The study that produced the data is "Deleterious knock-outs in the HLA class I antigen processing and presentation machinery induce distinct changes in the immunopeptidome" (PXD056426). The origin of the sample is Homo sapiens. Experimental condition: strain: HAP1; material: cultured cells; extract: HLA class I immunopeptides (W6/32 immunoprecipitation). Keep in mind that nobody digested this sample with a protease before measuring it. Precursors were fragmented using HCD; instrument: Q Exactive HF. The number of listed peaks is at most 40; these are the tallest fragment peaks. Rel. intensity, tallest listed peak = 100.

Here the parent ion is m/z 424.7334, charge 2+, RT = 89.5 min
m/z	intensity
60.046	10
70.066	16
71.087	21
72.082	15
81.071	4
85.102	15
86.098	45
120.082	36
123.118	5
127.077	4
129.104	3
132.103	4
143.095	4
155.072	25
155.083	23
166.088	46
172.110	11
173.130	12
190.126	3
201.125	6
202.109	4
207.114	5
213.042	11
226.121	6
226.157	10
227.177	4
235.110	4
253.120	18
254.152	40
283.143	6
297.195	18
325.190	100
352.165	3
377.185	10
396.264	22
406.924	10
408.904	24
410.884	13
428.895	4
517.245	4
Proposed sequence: GLGPASLSF (prob. 0.90)
Modifications: none
Calculated mass: 847.4440 Da
Share of listed intensity explained: 55%
Organism: Homo sapiens
Neutral mass: 847.452 Da
Fragment ions:
60.046	10	immonium S
70.066	16	immonium P
71.087	21	?
72.082	15	?
81.071	4	?
85.102	15	?
86.098	45	immonium L/I
120.082	36	immonium F
123.118	5	?
127.077	4	?
129.104	3	?
132.103	4	?
143.095	4	?
155.072	25	?
155.083	23	int(GP)
166.088	46	y1
172.110	11	?
173.130	12	int(SL-28)
190.126	3	?
201.125	6	int(SL)
202.109	4	?
207.114	5	?
213.042	11	?
226.121	6	int(GPA)
226.157	10	?
227.177	4	?
235.110	4	y2-18
253.120	18	y2
254.152	40	?
283.143	6	?
297.195	18	a4
325.190	100	b4
352.165	3	?
377.185	10	?
396.264	22	?
406.924	10	?
408.904	24	?
410.884	13	?
428.895	4	?
517.245	4	?